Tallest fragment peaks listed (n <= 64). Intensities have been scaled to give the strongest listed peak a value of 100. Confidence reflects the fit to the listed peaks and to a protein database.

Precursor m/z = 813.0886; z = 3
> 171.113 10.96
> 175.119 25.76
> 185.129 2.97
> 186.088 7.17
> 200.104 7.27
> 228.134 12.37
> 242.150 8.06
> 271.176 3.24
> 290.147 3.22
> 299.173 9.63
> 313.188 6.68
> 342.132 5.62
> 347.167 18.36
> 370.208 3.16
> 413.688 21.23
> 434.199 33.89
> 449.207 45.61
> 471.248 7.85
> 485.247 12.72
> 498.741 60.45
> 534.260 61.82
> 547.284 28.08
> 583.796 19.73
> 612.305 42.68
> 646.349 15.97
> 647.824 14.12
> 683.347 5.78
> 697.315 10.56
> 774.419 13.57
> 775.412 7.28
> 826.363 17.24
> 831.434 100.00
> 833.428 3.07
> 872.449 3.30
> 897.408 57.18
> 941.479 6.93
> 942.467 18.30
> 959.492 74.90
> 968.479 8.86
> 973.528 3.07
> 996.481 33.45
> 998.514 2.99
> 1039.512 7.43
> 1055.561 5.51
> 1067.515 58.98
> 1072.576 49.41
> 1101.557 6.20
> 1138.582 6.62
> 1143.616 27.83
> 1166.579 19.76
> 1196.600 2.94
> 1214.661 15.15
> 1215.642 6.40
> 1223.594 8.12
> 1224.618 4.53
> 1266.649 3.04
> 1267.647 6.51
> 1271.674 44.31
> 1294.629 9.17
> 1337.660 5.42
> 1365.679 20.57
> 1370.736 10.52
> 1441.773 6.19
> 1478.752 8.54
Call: RDVNPDEAVAVGAAIQGQVLSGDR 0.99
Formula: C101H169N33O37; Calculated mass: 2436.2357 Da; Cleavages seen: 18 of 23; Neutral mass: 2436.244 Da; Order not fixed by the main ion series: R1-N4, P5-E7
Fragment matches:
171.113  internal AV
175.119  y1
185.129  internal AI
186.088  internal QG
200.104  internal GAA
228.134  internal QV
242.150  internal IQ
290.147  y2
299.173  internal IQG
313.188  internal AIQ
342.132  internal PDE
347.167  y3
370.208  internal AIQG
413.688  b7++
434.199  y4
449.207  b8++
471.248  y9-H2O++
485.247  b4
498.741  b9++
534.260  b10++
547.284  y5
583.796  b11++
612.305  b12++
646.349  y6
647.824  b13++
683.347  b14++
774.419  y7
826.363  b7
831.434  y8
897.408  b8
941.479  y9-H2O
942.467  y9-NH3
959.492  y9
968.479  a9
996.481  b9
1039.512  a10
1055.561  y10-NH3
1067.515  b10
1072.576  y10
1138.582  a11
1143.616  y11
1166.579  b11
1214.661  y12
1223.594  b12
1266.649  a13
1271.674  y13
1294.629  b13
1365.679  b14
1370.736  y14
1441.773  y15
1478.752  b15

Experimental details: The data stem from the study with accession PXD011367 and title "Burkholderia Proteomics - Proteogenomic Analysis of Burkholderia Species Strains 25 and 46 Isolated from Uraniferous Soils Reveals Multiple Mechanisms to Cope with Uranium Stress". organism=Burkholderia sp. H5.7(2011). The sample: strain: SRS-46; genome: SAMN08567954; material: cells; treatment: untreated (no uranium); dose: 0 µM uranium; time: 1 day; medium: 4 M medium with 0.04% yeast extract. Enzyme: trypsin. Spectra were acquired on Q Exactive.